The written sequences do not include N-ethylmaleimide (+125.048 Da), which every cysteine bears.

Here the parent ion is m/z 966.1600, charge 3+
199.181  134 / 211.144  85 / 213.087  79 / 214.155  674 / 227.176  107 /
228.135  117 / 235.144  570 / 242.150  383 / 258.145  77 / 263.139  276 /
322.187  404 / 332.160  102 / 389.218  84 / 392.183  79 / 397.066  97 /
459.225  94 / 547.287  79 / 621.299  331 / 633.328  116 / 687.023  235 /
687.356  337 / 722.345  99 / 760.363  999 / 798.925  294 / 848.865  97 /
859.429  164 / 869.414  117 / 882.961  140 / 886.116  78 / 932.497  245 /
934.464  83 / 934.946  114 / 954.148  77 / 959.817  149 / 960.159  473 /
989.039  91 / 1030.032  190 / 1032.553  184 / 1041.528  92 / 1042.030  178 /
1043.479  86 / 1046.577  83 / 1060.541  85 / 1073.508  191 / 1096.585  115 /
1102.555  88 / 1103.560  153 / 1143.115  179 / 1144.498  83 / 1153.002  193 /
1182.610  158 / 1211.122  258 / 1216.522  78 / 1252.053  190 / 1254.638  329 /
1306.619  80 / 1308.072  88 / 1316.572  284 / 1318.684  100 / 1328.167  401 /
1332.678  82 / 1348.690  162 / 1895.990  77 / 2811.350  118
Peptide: QIFSGGDQSIVTTTLFVDKVPPEDFR - confident
Modifications: none; Molecular formula: C131H202N32O42; Precursor error: -2.5 ppm; Explained intensity: 47%; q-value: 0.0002; Organism: Drosophila melanogaster; Measured neutral mass: 2895.458 Da
Peaks accounted for:
199.181  134 [n/a] / 211.144  85 [n/a] / 213.087  79 [n/a] / 214.155  674 [a(2)] / 227.176  107 [n/a] /
228.135  117 [n/a] / 235.144  570 [n/a] / 242.150  383 [b(2)] / 258.145  77 [n/a] / 263.139  276 [n/a] /
322.187  404 [y(2)] / 332.160  102 [y(5)++] / 389.218  84 [b(3)] / 392.183  79 [n/a] / 397.066  97 [n/a] /
459.225  94 [b(4)-NH3] / 547.287  79 [n/a] / 621.299  331 [n/a] / 633.328  116 [n/a] / 687.023  235 [n/a] /
687.356  337 [n/a] / 722.345  99 [n/a] / 760.363  999 [y(6)] / 798.925  294 [n/a] / 848.865  97 [n/a] /
859.429  164 [y(7)] / 869.414  117 [n/a] / 882.961  140 [y(15)++] / 886.116  78 [n/a] / 932.497  245 [y(16)++] /
934.464  83 [n/a] / 934.946  114 [n/a] / 954.148  77 [n/a] / 959.817  149 [n/a] / 960.159  473 [parent-H2O+++] /
989.039  91 [y(17)++] / 1030.032  190 [n/a] / 1032.553  184 [y(18)++] / 1041.528  92 [n/a] / 1042.030  178 [n/a] /
1043.479  86 [n/a] / 1046.577  83 [n/a] / 1060.541  85 [b(20)-NH3++] / 1073.508  191 [n/a] / 1096.585  115 [y(19)++] /
1102.555  88 [y(9)] / 1103.560  153 [n/a] / 1143.115  179 [n/a] / 1144.498  83 [n/a] / 1153.002  193 [n/a] /
1182.610  158 [y(21)++] / 1211.122  258 [y(22)++] / 1216.522  78 [n/a] / 1252.053  190 [n/a] / 1254.638  329 [y(23)++] /
1306.619  80 [n/a] / 1308.072  88 [n/a] / 1316.572  284 [n/a] / 1318.684  100 [n/a] / 1328.167  401 [y(24)++] /
1332.678  82 [n/a] / 1348.690  162 [y(11)] / 1895.990  77 [n/a] / 2811.350  118 [n/a]

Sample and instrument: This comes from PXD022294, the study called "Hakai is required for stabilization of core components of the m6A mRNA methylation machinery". The biological material was derived from Drosophila melanogaster. The sample: strain: S2R+; material: cells; genotype: control knockdown (lacZ dsRNA). Enzymatic digestion was performed using trypsin. Spectra from Q Exactive Plus, fragmentation method HCD.